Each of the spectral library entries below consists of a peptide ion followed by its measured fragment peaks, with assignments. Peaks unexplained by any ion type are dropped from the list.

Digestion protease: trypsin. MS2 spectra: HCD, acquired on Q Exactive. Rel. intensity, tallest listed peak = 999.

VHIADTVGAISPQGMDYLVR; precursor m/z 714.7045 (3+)
157.097/91 [int. VG]; 173.128/84 [int. TV-CO]; 175.119/321 [y1];
183.112/77 [int. TV-H2O]; 185.092/91 [int. SP]; 186.087/72 [int. QG];
198.123/79 [int. PQ-CO]; 201.123/171 [int. TV]; 226.118/295 [int. PQ];
237.134/383 [b2]; 274.187/94 [y2]; 350.218/243 [b3];
387.271/69 [y3]; 397.213/131 [b8++]; 421.255/75 [b4];
482.237/70 [y8-H2O++]; 531.258/110 [y9-NH3++]; 536.281/105 [b5];
539.770/493 [y9++]; 550.334/371 [y4]; 619.316/109 [b6-H2O];
637.329/241 [b6]; 665.362/120 [y5]; 718.385/107 [b7-H2O];
736.397/120 [b7]; 793.419/432 [b8]; 796.401/69 [y6];
853.422/607 [y7]; 864.456/657 [b9]; 964.455/139 [y8-NH3];
977.543/93 [b10]; 981.481/241 [y8]; 1064.575/87 [b11];
1078.534/999 [y9]; 1165.567/390 [y10]
Confidence: 99%

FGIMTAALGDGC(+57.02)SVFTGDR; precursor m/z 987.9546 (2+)
171.112/100 [int. GI]; 175.119/426 [y1]; 205.097/125 [b2];
226.118/97 [int. TAA-H2O]; 242.149/114 [int. ALG]; 244.128/110 [int. TAA];
318.181/249 [b3]; 347.167/124 [y3]; 448.214/162 [y4];
595.282/182 [y5]; 998.434/614 [y9]; 1113.459/157 [y10];
1170.483/999 [y11]; 1283.566/558 [y12]; 1354.604/508 [y13];
1425.642/322 [y14]; 1526.691/293 [y15]
Confidence: 99%

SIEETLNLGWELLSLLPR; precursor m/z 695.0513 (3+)
159.091/411 [immonium W]; 173.128/676 [a2]; 175.119/159 [y1];
183.112/45 [b2-H2O]; 200.139/43 [int. LN-CO]; 201.123/260 [b2];
215.139/71 [int. TL]; 216.113/47 [int. GW-CO]; 228.134/109 [int. LN];
241.081/49 [int. EE-H2O]; 243.133/52 [int. IE]; 244.107/135 [int. GW];
255.145/227 [y2-NH3]; 259.092/50 [int. EE]; 272.171/461 [y2];
316.128/50 [int. WE]; 329.181/59 [int. TLN]; 330.165/71 [b3];
342.129/98 [int. EET-H2O]; 360.139/58 [int. EET]; 373.149/59 [int. GWE];
385.255/300 [y3]; 459.207/58 [b4]; 486.233/47 [int. LGWE];
498.339/325 [y4]; 542.246/53 [b5-H2O]; 585.371/999 [y5];
655.330/64 [b6-H2O]; 698.454/611 [y6]; 811.538/339 [y7];
900.466/66 [b8]; 940.581/218 [y8]; 1126.659/72 [y9];
1183.682/173 [y10]
Confidence: 99%

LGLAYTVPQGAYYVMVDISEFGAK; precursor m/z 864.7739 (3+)
226.118/363 [int. PQ]; 242.149/211 [int. GLA]; 275.171/441 [y3];
283.140/317 [int. PQG]; 284.196/200 [b3]; 346.142/225 [int. MVD];
354.177/360 [int. PQGA]; 422.239/667 [y4]; 517.240/300 [int. PQGAY];
551.282/315 [y5]; 638.314/724 [y6]; 680.302/295 [int. PQGAYY];
700.402/352 [b7-H2O]; 718.412/255 [b7]; 751.397/472 [y7];
866.424/999 [y8]; 965.493/745 [y9]; 1071.582/235 [b11];
1096.534/826 [y10]; 1195.602/350 [y11]; 1234.645/257 [b12];
1358.666/157 [y12]; 1359.668/166 [y12 isotope]
Confidence: 99%

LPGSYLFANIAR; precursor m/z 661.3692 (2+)
120.081/267 [immonium F]; 127.087/125 [int. PG-CO]; 136.076/243 [immonium Y];
155.081/476 [int. PG]; 175.119/294 [y1]; 183.149/408 [a2];
211.144/194 [b2]; 223.108/50 [int. SY-CO]; 224.103/178 [int. PGS-H2O];
242.113/531 [int. PGS]; 246.156/112 [y2]; 251.102/65 [int. SY];
268.165/92 [b3]; 327.202/58 [a4]; 337.186/65 [b4-H2O];
355.197/89 [b4]; 405.177/290 [int. PGSY]; 473.283/133 [y4];
490.266/241 [a5]; 500.251/93 [b5-H2O]; 518.261/178 [b5];
544.320/448 [y5]; 595.819/107 [y11-H2O++]; 604.825/472 [y11++];
691.388/999 [y6]; 804.472/652 [y7]; 967.536/373 [y8];
1054.568/311 [y9]; 1111.589/887 [y10]; 1208.642/195 [y11]
Confidence: 99%